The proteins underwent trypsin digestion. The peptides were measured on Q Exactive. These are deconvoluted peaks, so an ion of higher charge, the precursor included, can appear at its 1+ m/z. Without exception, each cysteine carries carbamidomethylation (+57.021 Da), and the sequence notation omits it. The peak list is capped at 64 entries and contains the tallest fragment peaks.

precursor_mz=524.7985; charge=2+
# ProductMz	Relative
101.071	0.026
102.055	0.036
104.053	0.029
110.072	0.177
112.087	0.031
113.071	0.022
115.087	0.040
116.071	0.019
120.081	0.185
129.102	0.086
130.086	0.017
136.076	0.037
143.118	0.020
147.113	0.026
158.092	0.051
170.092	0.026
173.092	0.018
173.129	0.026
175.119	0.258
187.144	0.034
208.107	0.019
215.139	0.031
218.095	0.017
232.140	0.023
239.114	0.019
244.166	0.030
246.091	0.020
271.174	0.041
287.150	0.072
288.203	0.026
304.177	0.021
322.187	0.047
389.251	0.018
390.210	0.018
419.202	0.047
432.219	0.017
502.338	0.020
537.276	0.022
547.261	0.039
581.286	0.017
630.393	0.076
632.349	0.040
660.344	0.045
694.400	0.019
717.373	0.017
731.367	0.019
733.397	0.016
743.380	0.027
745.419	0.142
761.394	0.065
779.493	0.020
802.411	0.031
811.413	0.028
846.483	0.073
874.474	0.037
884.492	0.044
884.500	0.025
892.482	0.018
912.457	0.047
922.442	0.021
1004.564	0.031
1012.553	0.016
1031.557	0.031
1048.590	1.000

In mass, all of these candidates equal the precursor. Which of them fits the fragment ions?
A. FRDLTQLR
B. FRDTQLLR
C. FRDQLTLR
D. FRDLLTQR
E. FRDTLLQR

C, that is, FRDQLTLR.

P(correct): 99%
Ions assigned:
  175.119 y1
  288.203 y2
  389.251 y3
  502.338 y4
  630.393 y5
  745.419 y6
  304.177 b2
  419.202 b3
  547.261 b4
  660.344 b5
  761.394 b6
  874.474 b7
  158.092 y1-NH3
  271.174 y2-NH3
  884.492 y7-NH3
  287.150 b2-NH3
  743.380 b6-H2O
  632.349 a5
  733.397 a6
  846.483 a7
  1048.590 prec
  101.071 Q immonium
  112.087 R-NH3 immonium
  120.081 F immonium